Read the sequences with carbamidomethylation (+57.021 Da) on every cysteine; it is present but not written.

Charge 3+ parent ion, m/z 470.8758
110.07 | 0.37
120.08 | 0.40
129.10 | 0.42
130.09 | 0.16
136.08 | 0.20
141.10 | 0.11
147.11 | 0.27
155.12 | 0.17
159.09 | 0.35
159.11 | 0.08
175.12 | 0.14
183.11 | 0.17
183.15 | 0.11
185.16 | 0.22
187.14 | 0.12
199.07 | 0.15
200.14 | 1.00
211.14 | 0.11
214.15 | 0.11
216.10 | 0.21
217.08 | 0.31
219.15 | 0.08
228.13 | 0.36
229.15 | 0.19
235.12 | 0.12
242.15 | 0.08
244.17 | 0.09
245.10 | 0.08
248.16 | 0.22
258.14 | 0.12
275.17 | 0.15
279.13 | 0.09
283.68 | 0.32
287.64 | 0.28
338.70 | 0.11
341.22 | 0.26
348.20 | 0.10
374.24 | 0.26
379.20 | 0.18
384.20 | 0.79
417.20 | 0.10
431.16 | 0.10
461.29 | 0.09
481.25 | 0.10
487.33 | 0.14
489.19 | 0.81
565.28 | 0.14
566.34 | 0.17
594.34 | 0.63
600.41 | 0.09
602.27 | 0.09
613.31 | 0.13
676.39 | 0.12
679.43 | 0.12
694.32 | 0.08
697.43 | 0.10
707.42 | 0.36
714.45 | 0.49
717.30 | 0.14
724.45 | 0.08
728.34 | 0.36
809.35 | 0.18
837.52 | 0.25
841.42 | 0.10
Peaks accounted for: y1 +K 147.11; y2 +T 248.16; y3 +M 379.20; y4 +W 565.28; y5 +E 694.32; y6 +D 809.35; b4 489.19; b4^2 245.10; b5 +I 602.27; b6 +D 717.30; y1-18 129.10; y1-17 130.09; immonium W 159.09
Proposed sequence: GRCDIDEWMTK - 0.99
Modifications: only the fixed ones | Chemical formula: C58H91N17O20S2 | Calculated mass: 1409.6068 Da | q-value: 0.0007 | Organism: Bos taurus

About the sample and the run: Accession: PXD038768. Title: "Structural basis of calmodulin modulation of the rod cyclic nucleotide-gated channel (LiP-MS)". Organism of origin: Bos taurus. Experimental condition: material: rod outer segment membranes. Proteins were digested with trypsin. Fragmentation was carried out by HCD, with Orbitrap Exploris 480 as the instrument.